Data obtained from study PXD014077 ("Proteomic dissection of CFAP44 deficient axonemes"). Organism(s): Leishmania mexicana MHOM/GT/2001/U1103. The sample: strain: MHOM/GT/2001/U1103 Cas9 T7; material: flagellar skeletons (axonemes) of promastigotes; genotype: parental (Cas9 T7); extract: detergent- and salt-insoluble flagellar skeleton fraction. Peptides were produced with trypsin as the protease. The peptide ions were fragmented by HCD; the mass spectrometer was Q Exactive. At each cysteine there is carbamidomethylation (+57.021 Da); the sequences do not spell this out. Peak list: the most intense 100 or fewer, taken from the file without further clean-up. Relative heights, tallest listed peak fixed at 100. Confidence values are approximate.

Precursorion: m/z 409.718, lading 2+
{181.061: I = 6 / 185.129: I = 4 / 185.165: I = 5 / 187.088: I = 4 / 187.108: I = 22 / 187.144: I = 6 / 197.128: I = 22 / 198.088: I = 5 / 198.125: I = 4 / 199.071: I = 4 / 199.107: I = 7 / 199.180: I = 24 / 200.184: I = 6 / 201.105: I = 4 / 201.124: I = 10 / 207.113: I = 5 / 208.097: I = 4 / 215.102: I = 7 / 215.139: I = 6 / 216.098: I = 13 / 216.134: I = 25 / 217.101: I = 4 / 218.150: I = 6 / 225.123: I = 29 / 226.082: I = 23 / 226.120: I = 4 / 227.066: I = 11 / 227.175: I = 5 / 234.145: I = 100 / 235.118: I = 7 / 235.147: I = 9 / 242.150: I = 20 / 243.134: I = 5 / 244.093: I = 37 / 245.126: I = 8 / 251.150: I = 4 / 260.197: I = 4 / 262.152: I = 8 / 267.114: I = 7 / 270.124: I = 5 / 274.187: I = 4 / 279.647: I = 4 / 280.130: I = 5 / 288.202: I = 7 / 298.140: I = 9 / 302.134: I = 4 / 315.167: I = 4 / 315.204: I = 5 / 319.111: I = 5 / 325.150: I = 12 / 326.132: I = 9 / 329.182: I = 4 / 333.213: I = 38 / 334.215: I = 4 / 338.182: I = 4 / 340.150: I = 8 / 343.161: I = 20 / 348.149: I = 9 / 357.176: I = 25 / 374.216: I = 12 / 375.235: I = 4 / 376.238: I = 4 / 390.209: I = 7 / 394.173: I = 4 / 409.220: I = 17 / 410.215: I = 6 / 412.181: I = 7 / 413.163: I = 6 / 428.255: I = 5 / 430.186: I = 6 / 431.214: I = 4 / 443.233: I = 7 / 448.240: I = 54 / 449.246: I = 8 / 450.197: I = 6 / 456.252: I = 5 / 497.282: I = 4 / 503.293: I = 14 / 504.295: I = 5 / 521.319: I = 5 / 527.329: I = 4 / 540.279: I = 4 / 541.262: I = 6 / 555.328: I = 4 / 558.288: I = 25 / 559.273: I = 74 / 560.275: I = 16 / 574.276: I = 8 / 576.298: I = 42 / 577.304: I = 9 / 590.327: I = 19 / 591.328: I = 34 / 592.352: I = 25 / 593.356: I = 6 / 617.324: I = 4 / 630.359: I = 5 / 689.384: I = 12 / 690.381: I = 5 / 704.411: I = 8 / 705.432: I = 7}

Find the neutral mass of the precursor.
In daltons, 817.421, from (m/z − 1.00728) × 2.

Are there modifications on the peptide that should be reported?
Yep: acetylation on the N-terminus.

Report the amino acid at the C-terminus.
Lysine, symbol K.

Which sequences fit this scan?
- [+42.0106]-SLQDVSK - 99%

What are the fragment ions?
234.145 y2+, 559.273 y5-NH3+, 448.240 y4+, 576.298 y5+, 333.213 y3+, 225.123 b2-H2O+, 357.176 int(LQD), 216.134 y2-H2O+, 558.288 y5-H2O+, 343.161 int(QDV), 560.275 y5-NH3+ isotope, 689.384 y6+, 577.304 y5+ isotope, 235.147 y2+ isotope, 449.246 y4+ isotope, 215.139 a2+, 315.204 y3-H2O+, 243.134 b2+, 690.381 y6+ isotope, 302.134 int(DVS), 279.647 y5-H2O++, 431.214 y4-NH3+, 334.215 y3+ isotope